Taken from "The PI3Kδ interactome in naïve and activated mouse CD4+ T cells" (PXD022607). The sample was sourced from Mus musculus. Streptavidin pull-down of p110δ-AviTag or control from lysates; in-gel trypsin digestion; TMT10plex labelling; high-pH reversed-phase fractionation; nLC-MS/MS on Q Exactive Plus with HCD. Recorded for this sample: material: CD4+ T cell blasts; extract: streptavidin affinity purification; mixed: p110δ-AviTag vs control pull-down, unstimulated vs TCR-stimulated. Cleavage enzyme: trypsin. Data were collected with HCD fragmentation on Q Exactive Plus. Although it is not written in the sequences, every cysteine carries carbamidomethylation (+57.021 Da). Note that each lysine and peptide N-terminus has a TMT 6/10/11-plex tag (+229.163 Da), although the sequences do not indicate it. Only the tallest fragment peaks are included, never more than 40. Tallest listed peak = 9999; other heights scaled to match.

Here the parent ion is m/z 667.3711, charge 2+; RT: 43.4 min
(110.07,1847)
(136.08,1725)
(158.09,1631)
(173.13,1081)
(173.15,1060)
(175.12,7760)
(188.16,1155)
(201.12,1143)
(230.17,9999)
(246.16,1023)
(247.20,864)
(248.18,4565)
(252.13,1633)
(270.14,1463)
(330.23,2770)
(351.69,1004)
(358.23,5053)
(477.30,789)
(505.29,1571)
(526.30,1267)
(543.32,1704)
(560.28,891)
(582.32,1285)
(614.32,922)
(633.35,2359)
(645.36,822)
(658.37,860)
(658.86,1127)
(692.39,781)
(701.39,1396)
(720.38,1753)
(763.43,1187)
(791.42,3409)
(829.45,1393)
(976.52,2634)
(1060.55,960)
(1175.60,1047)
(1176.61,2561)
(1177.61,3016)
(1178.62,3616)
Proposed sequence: QFQSAPATVR
Match probability: 0.99
Other contenders: none in contention
Mods: only the fixed ones; Chemical formula: C56[13C]4H97N16[15N]O17; Mass error: -5.7 ppm; Explained intensity: 67%; Backbone bonds with an ion: 7 of 9; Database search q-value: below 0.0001; Protein: Protein PRRC2C (Prrc2c, Q3TLH4); Residues: 2662-2671; Taxon: Mus musculus; Observed mass: 1332.728 Da; Residues the ladder does not order: P6-T8
Peak annotations:
(110.07,1847) unassigned
(136.08,1725) unassigned
(158.09,1631) y1-NH3
(173.13,1081) int(TV-CO)
(173.15,1060) unassigned
(175.12,7760) y1
(188.16,1155) unassigned
(201.12,1143) int(TV)
(230.17,9999) cleaved tag
(246.16,1023) unassigned
(247.20,864) unassigned
(248.18,4565) unassigned
(252.13,1633) int(PAT-H2O)
(270.14,1463) int(PAT)
(330.23,2770) a1
(351.69,1004) unassigned
(358.23,5053) b1
(477.30,789) a2
(505.29,1571) b2
(526.30,1267) y5-NH3
(543.32,1704) y5
(560.28,891) unassigned
(582.32,1285) unassigned
(614.32,922) unassigned
(633.35,2359) b3
(645.36,822) unassigned
(658.37,860) prec-H2O 2+
(658.86,1127) prec-NH3 2+
(692.39,781) a4
(701.39,1396) y7
(720.38,1753) b4
(763.43,1187) a5
(791.42,3409) b5
(829.45,1393) y8
(976.52,2634) y9
(1060.55,960) b8
(1175.60,1047) unassigned
(1176.61,2561) unassigned
(1177.61,3016) unassigned
(1178.62,3616) unassigned